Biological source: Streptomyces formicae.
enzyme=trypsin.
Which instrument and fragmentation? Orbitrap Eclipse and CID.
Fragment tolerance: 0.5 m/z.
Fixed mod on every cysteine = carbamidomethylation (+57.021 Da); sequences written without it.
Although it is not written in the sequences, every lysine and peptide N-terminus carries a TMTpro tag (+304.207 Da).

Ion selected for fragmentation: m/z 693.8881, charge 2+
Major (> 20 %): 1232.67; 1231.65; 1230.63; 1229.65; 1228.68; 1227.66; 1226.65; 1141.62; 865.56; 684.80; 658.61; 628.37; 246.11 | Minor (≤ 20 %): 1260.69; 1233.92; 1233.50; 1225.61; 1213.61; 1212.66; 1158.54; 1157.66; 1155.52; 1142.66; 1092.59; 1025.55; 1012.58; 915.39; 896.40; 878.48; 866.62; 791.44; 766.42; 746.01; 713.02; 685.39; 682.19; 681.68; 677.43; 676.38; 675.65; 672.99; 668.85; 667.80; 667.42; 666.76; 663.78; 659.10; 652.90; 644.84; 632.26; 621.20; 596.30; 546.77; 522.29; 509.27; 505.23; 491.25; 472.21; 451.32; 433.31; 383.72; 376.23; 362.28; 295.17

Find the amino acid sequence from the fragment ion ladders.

Precursor neutral mass is 1385.762 Da (m/z 693.8881, charge state 2+).

y series, reading in from the C-terminus, initial value water plus a proton (19.018):
y2 246.11: +227.09 = a mass that would fit A + R, or L/I + N, or Q + V
y4 522.29: +276.18 = a mass that would fit E + F, or E + M(+15.99), or L/I + Y
y5 621.20: +98.91 = V
y7 791.44: +170.24 = a mass that would fit A + V, or G + L/I
y8 878.48: +87.04 = S
y9 1025.55: +147.07 = F
MH+ exceeds the last y ion by 361.22, corresponding to G with the terminal +304.21

Series: b; read from: N-terminus; start: a proton (1.007):
b1 362.28: +361.27 = G with the terminal +304.21
b2 509.27: +146.99 = F
b3 596.30: +87.03 = S
b5 766.42: +170.12 = a mass that would fit A + V, or G + L/I
b6 865.56: +99.14 = V
b7 1012.58: +147.02 = F
b8 1141.62: +129.04 = E
b9 1212.66: +71.04 = A
Remainder from the last b ion to MH+ minus water: 156.10 = R

What the steps support is GFS[170.12]VFEAR; they leave the rest open.

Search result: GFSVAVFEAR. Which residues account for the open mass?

170.12: VA, 170.106 by calculation
Calculated mass 1385.763 Da; observed 1385.762 Da.

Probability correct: 99%
Marked peaks: b8 (1141.62), b6 (865.56), precursor-H2O 2+ (684.80), y2 (246.11), b5 (766.42), b9 (1212.66), a4 (667.42), b7 (1012.58), y8 (878.48), b3 (596.30), b9 13C (1213.61), b8 13C (1142.66), b2 (509.27), y5 (621.20), b2-H2O (491.25), y7 (791.44), y9 (1025.55), y4 (522.29), y4-NH3 (505.23), b1 (362.28), b6 13C (866.62)